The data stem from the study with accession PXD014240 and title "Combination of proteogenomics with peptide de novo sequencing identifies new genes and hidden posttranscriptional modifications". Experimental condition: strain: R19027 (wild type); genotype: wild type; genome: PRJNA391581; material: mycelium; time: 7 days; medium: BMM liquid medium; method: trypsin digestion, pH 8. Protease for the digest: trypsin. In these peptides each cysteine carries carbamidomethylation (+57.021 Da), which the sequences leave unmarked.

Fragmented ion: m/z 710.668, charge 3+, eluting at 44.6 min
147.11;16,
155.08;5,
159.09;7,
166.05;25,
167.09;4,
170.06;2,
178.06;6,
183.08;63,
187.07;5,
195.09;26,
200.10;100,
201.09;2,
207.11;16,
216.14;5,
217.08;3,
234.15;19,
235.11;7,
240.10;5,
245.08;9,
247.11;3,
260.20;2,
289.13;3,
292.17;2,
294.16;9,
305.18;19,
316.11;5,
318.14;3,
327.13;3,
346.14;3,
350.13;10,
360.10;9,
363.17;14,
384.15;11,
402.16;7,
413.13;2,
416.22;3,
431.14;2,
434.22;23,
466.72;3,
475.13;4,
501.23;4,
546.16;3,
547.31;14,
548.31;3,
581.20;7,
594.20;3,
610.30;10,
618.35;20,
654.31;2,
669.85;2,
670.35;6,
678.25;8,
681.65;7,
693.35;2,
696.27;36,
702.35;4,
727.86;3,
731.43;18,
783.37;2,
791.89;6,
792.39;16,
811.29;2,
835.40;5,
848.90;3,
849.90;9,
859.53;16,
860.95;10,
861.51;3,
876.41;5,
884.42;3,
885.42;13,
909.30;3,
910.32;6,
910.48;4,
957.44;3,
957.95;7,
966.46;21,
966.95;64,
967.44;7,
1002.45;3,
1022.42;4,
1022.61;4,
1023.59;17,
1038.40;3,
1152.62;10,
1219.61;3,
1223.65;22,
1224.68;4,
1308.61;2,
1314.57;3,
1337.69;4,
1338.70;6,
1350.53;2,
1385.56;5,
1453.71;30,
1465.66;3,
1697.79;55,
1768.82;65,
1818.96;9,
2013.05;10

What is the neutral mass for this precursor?
(m/z − 1.00728) × 3 = 2128.982 Da.

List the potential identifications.
* AQYADEDDAEYKLAIEASK (prob. 99%)

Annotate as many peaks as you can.
200.10 b2 | 183.08 b2-NH3 | 434.22 y4 | 618.35 y6 | 234.15 y2 | 305.18 y3 | 731.43 y7 | 147.11 y1 | 859.53 y8 | 363.17 b3 | 547.31 y5 | 350.13 internal-YAD | 360.10 internal-DED | 1338.70 y12 13C | 316.11 internal-ADE | 216.14 y2-H2O | 1337.69 y12 | 475.13 internal-DEDD | 416.22 y4-H2O | 884.42 y16++ | 346.14 b3-NH3 | 848.90 b15++ | 957.44 y17-NH3++ | 431.14 internal-ADED

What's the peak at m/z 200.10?
m/z 200.10 is due to b2, that is, the first 2 residues (AQ), charge 1+.

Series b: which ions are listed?
b2, b3 and b15.